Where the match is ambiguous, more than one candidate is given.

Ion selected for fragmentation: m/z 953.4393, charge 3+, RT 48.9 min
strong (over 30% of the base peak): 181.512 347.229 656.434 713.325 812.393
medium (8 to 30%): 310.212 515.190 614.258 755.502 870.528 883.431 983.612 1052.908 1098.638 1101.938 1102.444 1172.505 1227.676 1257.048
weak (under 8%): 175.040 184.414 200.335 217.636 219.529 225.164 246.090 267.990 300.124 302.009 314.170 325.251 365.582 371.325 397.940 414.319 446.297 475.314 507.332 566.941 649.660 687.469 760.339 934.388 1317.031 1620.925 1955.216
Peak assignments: y3 (347.229) | y4 (446.297) | y6 (656.434) | y7 (755.502) | y8 (870.528) | y9 (983.612) | y10 (1098.638) | y11 (1227.676) | b4 (515.190) | b5 (614.258) | b6 (713.325) | b7 (812.393) | b8 (883.431) | b10 (1172.505) | b19^2+ (1101.938) | VPL internal (310.212) | DVV internal (314.170) | b19^2+ isotope (1102.444)
Leading candidate: DHFDVVVAC(cam)EDDNDEDLDVPLVSIK (confident)
Mods: carbamidomethylation on C9
Calculated mass: 2857.2964 Da
Precursor mass error: -0.1 ppm
Matched intensity: 62%
Bond coverage: 14 of 24
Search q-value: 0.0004
Protein: E1 ubiquitin-activating enzyme (CHLRE_09g386400v5, A8J1C1)
Observed mass: 2857.296 Da

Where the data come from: Species of origin: Chlamydomonas reinhardtii. Experimental condition: strain: CC-4422 (dhc1b-3, mt+); genotype: dhc1b-3 temperature-sensitive dynein-2 heavy chain mutant; material: cilia; treatment: 34 °C for 10 hours, in situ DSSO cross-linking; medium: Tris-acetate-phosphate (TAP); extract: DSSO cross-linked peptides, size exclusion chromatography fraction; fraction: SEC A4. Proteins were proteolysed with trypsin. The instrument in this experiment was Orbitrap Eclipse.